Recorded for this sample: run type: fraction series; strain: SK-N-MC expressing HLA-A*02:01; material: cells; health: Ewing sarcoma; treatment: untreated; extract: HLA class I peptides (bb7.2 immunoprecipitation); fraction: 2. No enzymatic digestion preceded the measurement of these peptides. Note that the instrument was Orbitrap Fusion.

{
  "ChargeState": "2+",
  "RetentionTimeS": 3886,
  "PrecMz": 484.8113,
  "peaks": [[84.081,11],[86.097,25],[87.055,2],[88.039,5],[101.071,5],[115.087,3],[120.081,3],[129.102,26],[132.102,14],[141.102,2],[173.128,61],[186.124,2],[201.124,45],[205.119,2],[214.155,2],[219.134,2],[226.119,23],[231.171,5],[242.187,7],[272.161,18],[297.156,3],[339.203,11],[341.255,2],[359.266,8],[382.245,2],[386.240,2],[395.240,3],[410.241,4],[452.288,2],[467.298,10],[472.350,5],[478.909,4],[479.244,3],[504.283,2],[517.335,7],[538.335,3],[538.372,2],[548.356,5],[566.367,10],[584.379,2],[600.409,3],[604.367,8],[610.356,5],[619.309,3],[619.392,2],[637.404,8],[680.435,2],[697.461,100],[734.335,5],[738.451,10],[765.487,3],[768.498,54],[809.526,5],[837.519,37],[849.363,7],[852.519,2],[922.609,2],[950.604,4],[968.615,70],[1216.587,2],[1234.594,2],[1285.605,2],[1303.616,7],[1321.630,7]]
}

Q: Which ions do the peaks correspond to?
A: y1 = 132.10; y2 = 231.17; y3 = 359.27; y4 = 472.35; y5 = 600.41; y6 = 697.46; y7 = 768.50; b2 = 201.12; b3 = 272.16; b6 = 610.36; b7 = 738.45; b8 = 837.52; y3-H2O = 341.26; y6-NH3 = 680.44; a2 = 173.13; a8 = 809.53; precursor = 968.62; int(PQ) = 226.12; int(IK) = 242.19; int(APQ) = 297.16; int(PQI) = 339.20; int(LAPQ) = 410.24; int(PQIK) = 467.30; int(PQIKV) = 566.37; imm K-NH3 = 84.08; imm L/I = 86.10; imm Q = 101.07

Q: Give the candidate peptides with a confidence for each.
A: SLAPQIKVI (confident)

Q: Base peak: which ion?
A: That's y6 at m/z 697.461, in other words the last 6 residues (PQIKVI), charge 1+.

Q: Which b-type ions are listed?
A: b2, b3, b6, b7 and b8.

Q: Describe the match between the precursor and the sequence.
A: The calculated value is m/z 484.8106, and the resulting error is +1.5 ppm.